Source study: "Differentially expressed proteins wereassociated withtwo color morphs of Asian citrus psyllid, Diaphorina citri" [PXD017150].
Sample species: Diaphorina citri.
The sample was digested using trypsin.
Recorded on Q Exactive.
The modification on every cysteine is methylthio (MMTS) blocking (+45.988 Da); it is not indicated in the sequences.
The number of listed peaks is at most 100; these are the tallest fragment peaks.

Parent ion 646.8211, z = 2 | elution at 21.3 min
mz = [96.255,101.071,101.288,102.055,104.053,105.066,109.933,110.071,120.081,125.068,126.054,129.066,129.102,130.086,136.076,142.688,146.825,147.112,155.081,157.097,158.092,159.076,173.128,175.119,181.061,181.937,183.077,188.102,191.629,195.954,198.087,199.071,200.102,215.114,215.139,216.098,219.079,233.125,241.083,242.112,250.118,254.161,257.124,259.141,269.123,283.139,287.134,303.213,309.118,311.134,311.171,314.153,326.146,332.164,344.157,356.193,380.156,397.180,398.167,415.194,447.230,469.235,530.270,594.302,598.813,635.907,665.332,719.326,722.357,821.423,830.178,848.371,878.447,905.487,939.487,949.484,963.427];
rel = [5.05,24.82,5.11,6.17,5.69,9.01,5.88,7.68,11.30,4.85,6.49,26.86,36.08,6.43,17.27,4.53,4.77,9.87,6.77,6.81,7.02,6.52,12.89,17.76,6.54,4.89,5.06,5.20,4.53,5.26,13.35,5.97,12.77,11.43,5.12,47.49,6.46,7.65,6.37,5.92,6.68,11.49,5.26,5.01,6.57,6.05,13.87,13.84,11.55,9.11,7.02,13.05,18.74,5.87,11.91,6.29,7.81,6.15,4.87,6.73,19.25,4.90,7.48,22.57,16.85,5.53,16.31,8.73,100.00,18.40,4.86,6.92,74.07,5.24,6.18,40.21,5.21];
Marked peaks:
101.071 → a2
120.081 → F immonium
129.066 → b2
129.102 → GV-CO internal
157.097 → GV internal
158.092 → y1-NH3
159.076 → AS internal
175.119 → y1
188.102 → a3
198.087 → b3-H2O
200.102 → QA internal
216.098 → b3
257.124 → QAG internal
259.141 → y2-NH3
269.123 → ASQ-H2O internal
287.134 → ASQ internal
326.146 → b4-H2O
344.157 → b4
356.193 → QAGV internal
397.180 → b5-H2O
398.167 → b5-NH3
415.194 → b5
447.230 → y4
530.270 → y11-H2O^2+
594.302 → y5
665.332 → y6
722.357 → y7
821.423 → y8
878.447 → y9
949.484 → y10
Best hit: GASQAGVGAFGNTR (99%)
PTMs: none
Elemental formula: C53H85N19O19
Theoretical neutral mass: 1291.6269 Da
Matched intensity: 63%
Bond coverage: 10 of 13
Taxon: Diaphorina citri
Measured neutral mass: 1291.628 Da
Residues whose order the peaks leave open: G1-A2, G11-T13